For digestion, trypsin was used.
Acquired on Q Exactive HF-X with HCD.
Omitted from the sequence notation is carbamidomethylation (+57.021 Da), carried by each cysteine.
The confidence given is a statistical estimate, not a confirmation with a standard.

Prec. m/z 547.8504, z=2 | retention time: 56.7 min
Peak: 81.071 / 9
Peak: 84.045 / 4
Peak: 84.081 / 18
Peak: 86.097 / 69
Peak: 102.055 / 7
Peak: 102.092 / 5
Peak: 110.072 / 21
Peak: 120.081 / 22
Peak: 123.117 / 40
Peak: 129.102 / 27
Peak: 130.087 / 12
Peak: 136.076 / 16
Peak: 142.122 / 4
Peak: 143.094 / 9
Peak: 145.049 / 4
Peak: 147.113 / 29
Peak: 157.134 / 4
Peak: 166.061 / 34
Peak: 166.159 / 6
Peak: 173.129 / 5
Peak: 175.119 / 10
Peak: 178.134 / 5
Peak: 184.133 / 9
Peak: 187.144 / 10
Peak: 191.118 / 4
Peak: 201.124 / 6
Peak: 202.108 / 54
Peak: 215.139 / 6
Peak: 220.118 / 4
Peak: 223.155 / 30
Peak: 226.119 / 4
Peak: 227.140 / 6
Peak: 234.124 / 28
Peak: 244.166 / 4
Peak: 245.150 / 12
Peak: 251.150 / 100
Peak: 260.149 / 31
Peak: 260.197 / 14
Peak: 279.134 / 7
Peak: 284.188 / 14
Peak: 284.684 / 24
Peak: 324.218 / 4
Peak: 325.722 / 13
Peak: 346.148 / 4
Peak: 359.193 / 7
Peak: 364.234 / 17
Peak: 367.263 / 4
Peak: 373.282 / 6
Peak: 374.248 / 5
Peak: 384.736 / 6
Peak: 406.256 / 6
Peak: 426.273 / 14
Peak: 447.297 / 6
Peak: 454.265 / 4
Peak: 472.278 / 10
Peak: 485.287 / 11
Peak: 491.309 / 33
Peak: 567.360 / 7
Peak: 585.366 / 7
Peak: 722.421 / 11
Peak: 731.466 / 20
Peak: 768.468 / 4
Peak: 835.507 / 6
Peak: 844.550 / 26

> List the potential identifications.
LHISSLALLK
Confidence: confident
Other contenders: none found

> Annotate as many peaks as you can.
147.113	y1
260.197	y2
373.282	y3
731.466	y7
844.550	y8
491.309	y9++
251.150	b2
364.234	b3
722.421	b7
835.507	b8
129.102	y1-H2O
130.087	y1-NH3
223.155	a2
173.129	int(IS-CO)
201.124	int(IS)
359.193	int(SSLA)
84.081	imm. K-NH3
86.097	imm. L/I
110.072	imm. H

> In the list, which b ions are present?
b2, b3, b7 and b8.

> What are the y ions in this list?
y1, y2, y3, y7, y8 and y9.

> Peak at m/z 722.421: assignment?
Ion: b7. m/z: 722.421. Corresponds to the first 7 residues (LHISSLA), charge 1+.

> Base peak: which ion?
At m/z 251.150 the ion is b2, which denotes the first 2 residues (LH), charge 1+.